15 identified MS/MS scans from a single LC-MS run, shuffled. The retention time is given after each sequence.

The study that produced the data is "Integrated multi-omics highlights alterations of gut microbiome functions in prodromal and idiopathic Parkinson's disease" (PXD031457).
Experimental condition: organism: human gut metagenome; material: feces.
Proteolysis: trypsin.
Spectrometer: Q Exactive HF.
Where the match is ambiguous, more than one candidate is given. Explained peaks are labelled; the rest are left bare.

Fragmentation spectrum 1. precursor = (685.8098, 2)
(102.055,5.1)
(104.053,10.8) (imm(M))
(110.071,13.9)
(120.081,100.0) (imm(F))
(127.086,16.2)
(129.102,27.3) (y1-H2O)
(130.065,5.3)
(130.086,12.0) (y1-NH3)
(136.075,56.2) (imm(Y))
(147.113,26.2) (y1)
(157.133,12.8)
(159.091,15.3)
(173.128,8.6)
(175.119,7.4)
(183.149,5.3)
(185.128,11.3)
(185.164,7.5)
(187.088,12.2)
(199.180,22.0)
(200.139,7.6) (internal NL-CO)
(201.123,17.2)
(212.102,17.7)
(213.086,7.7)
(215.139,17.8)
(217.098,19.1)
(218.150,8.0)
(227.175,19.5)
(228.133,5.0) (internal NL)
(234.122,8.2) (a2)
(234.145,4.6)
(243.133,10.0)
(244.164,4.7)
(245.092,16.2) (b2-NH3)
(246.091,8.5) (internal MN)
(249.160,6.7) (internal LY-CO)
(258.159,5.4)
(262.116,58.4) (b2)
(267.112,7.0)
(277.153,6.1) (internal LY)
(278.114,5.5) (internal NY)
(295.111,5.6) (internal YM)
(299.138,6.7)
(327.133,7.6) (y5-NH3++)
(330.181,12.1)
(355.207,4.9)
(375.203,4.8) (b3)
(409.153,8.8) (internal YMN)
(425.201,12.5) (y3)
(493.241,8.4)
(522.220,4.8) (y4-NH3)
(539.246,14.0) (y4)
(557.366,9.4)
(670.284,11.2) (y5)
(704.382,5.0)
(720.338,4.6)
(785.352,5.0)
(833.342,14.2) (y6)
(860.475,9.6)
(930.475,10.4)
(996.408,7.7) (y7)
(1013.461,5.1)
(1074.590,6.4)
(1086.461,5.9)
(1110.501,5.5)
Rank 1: FNLYYMNYDK [99%]
Recorded at 84.3 min

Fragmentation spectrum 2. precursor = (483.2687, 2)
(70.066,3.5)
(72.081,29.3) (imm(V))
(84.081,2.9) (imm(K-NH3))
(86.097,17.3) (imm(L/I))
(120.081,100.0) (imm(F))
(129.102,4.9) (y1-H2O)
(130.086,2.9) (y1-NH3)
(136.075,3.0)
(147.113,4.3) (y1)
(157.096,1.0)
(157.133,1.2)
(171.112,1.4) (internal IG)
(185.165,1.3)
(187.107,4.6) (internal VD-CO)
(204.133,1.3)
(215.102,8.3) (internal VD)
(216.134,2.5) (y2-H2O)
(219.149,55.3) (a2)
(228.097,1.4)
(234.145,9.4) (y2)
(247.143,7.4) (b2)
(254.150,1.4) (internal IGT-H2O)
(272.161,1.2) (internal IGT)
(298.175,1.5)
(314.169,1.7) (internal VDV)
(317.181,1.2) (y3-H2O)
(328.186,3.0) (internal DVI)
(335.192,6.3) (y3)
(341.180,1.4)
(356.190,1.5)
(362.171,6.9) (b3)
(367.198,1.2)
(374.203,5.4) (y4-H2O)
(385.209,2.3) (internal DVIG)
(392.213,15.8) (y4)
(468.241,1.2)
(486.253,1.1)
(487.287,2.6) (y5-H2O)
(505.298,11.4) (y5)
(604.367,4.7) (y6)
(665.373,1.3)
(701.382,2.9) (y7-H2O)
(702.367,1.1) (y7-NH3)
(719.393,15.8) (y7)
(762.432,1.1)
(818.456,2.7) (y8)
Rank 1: FVDVIGTSK [99%]
Recorded at 53.5 min

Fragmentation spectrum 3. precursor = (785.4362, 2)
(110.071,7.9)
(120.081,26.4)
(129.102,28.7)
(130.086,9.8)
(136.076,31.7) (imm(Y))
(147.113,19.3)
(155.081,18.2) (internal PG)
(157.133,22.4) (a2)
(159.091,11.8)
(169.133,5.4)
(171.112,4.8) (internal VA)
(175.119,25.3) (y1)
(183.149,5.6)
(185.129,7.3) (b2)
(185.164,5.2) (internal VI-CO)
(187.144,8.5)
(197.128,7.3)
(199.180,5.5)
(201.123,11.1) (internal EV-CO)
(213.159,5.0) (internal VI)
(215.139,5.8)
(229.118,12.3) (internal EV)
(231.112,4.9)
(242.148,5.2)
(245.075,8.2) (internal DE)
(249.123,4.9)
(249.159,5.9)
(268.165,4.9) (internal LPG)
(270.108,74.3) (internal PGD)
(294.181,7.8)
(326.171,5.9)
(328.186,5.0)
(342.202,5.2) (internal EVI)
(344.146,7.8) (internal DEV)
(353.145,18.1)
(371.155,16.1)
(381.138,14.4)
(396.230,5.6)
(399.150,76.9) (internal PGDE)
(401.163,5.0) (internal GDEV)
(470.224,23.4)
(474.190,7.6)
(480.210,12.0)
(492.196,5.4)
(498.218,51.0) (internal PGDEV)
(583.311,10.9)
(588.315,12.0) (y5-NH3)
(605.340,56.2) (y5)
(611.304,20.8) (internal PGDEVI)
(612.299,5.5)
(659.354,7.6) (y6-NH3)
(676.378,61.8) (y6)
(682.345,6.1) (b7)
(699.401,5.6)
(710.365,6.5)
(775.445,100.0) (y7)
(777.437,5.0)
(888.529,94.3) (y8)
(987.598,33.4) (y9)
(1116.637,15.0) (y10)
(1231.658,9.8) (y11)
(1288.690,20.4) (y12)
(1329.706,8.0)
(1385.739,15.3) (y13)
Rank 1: ALPGDEVIVAPGLYR [99%]
Recorded at 90.1 min

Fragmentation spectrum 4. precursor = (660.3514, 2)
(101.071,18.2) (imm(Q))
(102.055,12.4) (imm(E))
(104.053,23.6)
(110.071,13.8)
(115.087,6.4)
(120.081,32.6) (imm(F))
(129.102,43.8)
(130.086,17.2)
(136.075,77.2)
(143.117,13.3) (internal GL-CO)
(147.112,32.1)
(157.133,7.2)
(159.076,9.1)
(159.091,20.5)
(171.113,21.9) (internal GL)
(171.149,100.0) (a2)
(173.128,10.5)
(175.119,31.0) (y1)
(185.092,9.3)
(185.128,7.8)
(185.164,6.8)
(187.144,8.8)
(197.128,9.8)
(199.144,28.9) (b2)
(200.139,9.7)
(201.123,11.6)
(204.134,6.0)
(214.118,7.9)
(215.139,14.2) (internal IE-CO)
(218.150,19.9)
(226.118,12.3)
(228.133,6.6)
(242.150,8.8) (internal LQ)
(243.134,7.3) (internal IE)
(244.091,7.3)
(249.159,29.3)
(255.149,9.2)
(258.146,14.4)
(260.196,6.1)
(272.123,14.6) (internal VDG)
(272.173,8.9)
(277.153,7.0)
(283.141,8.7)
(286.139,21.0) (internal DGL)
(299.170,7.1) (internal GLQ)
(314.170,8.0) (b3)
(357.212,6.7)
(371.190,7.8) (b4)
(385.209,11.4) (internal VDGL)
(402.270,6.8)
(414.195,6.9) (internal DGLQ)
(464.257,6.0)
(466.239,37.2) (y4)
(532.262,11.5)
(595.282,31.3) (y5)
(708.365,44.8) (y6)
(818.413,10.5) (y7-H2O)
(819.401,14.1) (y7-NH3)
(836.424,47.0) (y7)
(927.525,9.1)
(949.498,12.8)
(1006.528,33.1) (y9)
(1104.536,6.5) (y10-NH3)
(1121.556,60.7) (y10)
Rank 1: VVDGLQIEGSFR [99%]
Recorded at 78.1 min

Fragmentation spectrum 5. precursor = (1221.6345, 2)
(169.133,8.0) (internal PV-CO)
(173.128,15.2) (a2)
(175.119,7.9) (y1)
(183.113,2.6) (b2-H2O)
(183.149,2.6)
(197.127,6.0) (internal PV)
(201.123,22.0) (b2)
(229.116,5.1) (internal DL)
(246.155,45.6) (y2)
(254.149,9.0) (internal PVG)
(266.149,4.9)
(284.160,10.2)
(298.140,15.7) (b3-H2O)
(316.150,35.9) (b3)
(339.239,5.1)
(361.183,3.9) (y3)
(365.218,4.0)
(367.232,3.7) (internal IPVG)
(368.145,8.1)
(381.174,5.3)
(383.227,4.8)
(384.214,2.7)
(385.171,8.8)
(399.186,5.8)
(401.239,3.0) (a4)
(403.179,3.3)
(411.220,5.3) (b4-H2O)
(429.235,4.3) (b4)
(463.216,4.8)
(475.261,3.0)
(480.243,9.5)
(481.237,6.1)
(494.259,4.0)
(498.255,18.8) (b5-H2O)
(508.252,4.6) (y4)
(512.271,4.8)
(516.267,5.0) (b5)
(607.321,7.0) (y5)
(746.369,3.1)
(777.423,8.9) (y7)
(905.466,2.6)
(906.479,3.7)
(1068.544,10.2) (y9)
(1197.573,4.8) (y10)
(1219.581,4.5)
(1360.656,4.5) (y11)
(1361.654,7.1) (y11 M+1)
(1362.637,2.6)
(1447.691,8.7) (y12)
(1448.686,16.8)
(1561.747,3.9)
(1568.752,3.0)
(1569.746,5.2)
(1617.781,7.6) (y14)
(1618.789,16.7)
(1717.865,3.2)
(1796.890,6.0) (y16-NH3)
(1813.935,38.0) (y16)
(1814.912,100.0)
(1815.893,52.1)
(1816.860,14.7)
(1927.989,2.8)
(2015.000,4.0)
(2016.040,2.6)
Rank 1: TVDLSIPVGLSYEYQGIVFDAR [85%] or TVDLSIPVGLSYEYQGLVFDAR [15%]
Recorded at 119.1 min

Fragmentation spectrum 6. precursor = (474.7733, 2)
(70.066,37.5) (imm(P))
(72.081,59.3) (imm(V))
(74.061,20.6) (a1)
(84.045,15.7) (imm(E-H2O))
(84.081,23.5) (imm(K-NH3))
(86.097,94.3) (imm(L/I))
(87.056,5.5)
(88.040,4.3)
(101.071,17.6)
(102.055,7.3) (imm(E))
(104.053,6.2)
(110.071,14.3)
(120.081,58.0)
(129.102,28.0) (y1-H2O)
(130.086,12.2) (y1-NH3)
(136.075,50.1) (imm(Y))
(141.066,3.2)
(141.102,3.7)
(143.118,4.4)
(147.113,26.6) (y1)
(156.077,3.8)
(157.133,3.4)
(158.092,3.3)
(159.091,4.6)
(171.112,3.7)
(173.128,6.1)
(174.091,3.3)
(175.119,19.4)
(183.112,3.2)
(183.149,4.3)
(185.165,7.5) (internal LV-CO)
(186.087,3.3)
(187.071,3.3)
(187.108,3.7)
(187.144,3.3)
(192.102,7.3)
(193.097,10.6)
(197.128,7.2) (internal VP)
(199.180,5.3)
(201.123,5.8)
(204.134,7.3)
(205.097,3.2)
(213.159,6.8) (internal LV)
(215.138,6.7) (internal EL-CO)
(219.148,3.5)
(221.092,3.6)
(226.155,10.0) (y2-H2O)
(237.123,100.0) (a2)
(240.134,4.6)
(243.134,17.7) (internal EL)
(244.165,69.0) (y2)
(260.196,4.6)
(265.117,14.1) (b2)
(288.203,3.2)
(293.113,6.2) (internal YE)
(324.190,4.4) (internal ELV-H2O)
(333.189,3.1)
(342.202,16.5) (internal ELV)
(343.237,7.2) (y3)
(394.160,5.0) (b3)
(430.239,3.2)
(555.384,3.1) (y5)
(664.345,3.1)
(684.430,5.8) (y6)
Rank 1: TYELVVPK [98%]
Recorded at 61.3 min

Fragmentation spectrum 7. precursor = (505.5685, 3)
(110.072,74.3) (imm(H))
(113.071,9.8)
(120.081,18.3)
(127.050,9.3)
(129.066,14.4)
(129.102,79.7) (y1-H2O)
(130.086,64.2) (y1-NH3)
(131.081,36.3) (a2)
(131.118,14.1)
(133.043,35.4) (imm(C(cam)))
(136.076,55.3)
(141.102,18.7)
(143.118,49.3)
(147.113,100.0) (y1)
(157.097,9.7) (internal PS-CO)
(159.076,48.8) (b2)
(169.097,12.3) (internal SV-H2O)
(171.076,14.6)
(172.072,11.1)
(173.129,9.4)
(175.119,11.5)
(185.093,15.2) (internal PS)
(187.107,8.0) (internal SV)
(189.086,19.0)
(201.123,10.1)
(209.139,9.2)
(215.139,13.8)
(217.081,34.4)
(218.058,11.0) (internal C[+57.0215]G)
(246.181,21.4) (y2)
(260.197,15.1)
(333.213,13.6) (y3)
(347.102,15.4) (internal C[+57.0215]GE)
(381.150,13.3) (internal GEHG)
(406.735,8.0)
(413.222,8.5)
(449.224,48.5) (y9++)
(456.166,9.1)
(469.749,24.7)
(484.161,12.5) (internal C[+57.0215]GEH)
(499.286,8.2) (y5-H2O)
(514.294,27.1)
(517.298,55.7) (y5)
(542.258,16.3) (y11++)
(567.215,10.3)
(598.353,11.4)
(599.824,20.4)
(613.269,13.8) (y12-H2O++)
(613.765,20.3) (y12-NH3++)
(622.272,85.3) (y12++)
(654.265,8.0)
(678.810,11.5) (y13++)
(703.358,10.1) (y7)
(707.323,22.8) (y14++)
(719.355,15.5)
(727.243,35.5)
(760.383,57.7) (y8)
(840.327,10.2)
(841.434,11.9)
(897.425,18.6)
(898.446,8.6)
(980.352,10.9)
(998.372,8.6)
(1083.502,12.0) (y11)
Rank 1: TGIC[+57.0215]GEHGGEPSSVK [99%]
Recorded at 29.0 min

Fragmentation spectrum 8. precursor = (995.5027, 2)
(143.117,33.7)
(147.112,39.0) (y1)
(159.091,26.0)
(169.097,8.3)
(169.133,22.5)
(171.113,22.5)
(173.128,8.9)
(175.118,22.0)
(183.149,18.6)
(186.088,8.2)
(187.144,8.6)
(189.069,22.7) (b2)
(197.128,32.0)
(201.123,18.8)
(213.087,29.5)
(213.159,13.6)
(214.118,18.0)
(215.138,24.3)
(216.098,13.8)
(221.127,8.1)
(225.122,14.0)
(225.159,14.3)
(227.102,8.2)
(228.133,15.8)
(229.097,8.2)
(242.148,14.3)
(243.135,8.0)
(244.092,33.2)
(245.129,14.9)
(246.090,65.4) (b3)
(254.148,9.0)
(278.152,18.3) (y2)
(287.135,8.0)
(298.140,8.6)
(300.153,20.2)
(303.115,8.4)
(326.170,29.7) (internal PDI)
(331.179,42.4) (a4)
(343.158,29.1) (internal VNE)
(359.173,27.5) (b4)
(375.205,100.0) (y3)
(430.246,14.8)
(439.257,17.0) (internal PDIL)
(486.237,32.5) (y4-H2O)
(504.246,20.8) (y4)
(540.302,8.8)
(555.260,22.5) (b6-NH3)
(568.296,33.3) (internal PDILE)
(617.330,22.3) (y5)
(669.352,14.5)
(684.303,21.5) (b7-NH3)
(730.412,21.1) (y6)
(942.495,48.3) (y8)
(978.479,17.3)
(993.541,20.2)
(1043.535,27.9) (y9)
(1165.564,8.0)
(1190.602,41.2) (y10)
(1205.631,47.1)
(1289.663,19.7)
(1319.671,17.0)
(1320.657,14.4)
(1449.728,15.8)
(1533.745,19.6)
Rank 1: GMGLVNEVFTPDILEPMK [99%]
Recorded at 116.6 min

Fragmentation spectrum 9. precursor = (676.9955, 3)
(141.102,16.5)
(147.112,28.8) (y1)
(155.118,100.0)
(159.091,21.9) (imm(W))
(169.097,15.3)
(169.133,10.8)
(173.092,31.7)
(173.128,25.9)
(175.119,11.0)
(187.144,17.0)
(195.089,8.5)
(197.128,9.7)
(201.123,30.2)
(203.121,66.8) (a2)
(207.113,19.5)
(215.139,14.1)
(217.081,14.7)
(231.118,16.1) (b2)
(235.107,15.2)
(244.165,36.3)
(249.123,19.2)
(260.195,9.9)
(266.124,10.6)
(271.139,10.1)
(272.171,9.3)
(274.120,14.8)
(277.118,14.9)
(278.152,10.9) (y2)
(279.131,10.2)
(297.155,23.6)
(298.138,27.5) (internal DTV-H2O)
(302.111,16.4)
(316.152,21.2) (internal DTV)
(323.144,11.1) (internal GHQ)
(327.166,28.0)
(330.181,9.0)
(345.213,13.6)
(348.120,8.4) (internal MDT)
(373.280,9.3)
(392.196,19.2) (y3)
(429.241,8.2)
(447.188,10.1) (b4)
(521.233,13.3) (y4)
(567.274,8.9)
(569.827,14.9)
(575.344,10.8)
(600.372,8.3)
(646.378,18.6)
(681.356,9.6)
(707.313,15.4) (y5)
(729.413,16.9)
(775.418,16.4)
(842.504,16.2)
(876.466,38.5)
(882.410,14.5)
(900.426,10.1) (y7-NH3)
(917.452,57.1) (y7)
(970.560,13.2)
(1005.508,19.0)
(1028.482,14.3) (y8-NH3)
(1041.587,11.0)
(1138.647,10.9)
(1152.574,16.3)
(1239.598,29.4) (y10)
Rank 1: VMDTVLMGHQPLWENMK [99%]
Recorded at 97.9 min

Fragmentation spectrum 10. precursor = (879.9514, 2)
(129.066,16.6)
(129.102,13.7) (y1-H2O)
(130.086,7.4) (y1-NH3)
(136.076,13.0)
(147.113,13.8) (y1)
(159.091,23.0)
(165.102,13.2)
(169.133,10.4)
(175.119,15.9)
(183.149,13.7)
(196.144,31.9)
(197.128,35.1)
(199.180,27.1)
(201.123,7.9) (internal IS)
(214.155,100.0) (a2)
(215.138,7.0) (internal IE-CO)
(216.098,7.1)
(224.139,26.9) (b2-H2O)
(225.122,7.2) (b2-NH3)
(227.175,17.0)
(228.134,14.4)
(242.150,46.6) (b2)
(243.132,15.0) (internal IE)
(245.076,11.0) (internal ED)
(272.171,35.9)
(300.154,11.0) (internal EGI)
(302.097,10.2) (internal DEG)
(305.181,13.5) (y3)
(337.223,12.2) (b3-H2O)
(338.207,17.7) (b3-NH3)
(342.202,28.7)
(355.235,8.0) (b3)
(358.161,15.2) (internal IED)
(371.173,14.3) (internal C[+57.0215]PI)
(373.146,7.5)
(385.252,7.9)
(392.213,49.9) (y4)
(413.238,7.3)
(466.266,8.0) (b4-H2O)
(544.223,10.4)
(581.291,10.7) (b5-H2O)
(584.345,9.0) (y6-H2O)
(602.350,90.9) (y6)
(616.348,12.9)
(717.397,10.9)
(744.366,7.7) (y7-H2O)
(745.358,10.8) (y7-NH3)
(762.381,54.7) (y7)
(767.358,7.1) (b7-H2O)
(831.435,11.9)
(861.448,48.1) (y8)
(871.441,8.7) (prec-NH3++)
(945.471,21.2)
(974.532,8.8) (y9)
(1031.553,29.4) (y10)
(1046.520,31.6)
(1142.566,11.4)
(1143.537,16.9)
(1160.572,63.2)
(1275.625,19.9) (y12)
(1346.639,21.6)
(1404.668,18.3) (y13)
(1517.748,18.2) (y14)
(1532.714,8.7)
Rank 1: QIIEDEGIVC[+57.0215]PISGTK [99%]
Apparently also in the isolation window: LLDAWNTNNTGSSIPR (2+, m/z 879.94): y1 175.12, b2 227.18, y2 272.17, b3 342.20, y3 385.25, b4 413.24, y8 831.44, y9 945.47, y10 1046.52, b10 1143.54, y12 1346.64, y14 1532.71
Recorded at 75.4 min

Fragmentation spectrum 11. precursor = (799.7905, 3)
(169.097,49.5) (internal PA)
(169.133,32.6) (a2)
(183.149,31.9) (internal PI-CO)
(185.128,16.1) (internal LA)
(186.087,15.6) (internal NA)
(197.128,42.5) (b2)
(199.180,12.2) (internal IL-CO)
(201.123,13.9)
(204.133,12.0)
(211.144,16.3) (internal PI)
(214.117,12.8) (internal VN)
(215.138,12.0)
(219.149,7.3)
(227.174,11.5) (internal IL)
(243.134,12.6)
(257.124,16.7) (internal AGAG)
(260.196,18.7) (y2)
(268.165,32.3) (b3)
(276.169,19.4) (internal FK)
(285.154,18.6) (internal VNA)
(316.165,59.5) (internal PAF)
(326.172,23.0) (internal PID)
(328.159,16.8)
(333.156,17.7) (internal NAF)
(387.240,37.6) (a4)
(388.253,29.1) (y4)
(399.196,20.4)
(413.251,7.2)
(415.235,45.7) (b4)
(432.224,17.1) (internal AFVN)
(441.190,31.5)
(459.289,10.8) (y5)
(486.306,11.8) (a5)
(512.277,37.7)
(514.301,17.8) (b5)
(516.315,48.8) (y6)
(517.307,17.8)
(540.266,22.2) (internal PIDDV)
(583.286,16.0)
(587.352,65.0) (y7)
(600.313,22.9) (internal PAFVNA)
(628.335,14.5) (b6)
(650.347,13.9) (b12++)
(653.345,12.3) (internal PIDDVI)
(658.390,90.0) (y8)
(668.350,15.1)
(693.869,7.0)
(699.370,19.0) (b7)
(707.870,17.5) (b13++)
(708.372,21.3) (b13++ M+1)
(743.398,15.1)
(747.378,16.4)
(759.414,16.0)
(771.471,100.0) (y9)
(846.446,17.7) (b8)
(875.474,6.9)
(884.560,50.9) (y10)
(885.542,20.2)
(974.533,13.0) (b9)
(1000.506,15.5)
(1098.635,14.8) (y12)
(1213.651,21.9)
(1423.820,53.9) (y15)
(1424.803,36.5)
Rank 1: VPAFVNAFKPIDDVILAAGAGAIK [99%]
Recorded at 125.7 min

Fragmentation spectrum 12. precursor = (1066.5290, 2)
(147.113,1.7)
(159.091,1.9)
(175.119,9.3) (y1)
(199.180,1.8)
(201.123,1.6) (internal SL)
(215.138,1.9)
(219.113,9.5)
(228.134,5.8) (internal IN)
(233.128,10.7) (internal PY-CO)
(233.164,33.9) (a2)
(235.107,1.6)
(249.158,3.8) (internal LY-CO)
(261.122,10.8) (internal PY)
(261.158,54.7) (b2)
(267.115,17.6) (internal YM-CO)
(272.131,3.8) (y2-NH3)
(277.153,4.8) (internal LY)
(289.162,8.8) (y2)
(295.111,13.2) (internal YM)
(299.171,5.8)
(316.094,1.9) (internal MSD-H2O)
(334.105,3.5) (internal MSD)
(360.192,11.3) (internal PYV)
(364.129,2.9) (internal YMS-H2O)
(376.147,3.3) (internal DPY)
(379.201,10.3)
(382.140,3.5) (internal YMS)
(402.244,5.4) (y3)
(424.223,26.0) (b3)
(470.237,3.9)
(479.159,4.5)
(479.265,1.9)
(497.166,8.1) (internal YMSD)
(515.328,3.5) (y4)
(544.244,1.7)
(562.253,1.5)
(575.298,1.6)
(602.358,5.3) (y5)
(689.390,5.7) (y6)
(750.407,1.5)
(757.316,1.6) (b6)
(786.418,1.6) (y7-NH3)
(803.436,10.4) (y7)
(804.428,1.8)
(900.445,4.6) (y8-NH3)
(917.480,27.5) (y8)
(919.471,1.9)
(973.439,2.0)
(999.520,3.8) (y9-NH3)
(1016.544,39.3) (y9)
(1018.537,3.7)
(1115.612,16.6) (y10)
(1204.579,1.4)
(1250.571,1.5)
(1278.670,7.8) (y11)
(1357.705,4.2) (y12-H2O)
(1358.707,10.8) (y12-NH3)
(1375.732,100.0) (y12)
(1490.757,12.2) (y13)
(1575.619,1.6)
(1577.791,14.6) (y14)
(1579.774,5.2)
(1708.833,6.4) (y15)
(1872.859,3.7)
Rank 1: FLYMSDPYVVNNSSLINR [99%]
Recorded at 101.1 min

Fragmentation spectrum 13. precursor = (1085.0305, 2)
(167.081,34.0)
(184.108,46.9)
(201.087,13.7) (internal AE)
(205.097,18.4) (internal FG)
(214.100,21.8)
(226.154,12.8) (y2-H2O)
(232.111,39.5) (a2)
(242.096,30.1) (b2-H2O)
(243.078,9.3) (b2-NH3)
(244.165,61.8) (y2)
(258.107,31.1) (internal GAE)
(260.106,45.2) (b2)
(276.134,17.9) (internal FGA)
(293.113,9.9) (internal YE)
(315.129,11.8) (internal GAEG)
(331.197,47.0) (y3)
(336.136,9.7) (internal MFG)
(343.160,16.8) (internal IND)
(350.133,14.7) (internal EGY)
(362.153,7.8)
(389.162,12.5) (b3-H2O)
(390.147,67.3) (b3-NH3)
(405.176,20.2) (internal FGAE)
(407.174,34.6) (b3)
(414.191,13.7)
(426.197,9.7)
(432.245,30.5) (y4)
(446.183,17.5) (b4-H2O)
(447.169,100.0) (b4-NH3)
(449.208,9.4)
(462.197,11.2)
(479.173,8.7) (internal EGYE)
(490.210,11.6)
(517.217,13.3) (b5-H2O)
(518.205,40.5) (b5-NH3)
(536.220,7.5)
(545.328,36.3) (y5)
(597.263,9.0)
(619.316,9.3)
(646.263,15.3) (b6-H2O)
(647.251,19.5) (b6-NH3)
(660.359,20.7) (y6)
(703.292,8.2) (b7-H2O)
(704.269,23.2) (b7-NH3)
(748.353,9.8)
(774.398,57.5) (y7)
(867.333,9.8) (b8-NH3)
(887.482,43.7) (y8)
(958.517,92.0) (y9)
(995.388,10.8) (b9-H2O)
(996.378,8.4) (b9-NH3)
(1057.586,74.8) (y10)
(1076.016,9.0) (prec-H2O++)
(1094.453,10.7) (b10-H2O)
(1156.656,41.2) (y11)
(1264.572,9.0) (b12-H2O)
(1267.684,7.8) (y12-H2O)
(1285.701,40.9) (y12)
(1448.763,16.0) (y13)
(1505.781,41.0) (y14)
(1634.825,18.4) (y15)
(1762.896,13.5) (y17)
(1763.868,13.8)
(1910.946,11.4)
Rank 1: QMFGAEGYEVVAINDLTSPK [99%]
Recorded at 111.6 min

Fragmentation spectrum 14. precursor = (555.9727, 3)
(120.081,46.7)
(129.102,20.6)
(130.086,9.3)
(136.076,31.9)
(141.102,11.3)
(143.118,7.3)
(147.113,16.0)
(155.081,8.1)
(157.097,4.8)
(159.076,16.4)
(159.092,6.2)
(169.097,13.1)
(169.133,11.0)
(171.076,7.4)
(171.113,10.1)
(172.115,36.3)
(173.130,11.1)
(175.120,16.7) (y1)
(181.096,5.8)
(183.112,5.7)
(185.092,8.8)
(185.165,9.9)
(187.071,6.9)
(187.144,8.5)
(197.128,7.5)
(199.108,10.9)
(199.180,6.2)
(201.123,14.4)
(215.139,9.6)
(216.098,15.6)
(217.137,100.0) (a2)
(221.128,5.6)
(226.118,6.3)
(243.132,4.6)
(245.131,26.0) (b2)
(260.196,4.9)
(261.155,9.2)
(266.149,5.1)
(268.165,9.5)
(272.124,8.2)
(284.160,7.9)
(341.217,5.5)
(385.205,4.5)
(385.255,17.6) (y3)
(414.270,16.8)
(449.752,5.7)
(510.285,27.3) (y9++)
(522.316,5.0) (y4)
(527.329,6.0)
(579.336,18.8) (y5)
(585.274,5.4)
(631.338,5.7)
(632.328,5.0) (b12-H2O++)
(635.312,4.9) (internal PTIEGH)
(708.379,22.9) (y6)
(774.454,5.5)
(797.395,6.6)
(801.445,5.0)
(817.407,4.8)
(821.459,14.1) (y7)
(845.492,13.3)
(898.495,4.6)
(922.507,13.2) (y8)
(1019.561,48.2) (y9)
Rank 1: MILSTTPTIEGHPIR [99%]
Recorded at 74.1 min

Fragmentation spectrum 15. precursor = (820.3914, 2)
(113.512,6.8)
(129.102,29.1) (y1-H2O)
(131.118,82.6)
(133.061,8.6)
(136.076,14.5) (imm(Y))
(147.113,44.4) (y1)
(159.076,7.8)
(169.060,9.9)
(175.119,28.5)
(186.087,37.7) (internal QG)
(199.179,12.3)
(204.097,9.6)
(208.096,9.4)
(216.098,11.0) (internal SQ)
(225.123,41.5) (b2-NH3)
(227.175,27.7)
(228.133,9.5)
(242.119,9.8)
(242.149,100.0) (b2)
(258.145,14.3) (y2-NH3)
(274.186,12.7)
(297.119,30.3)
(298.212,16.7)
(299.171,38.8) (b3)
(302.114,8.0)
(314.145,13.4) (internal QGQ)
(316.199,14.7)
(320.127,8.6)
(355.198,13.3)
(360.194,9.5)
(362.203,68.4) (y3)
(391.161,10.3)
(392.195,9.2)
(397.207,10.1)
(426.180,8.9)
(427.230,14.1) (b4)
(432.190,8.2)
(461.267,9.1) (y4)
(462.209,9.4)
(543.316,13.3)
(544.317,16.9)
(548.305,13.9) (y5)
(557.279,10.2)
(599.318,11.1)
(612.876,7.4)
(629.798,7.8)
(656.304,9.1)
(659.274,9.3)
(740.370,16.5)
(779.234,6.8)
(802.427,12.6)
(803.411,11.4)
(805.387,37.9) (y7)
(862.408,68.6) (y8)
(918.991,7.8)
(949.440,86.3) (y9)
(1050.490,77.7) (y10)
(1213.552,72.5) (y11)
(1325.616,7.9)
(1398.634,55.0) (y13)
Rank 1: LQGQYTSGPC[+57.0215]SVSQK [99%]
Recorded at 38.4 min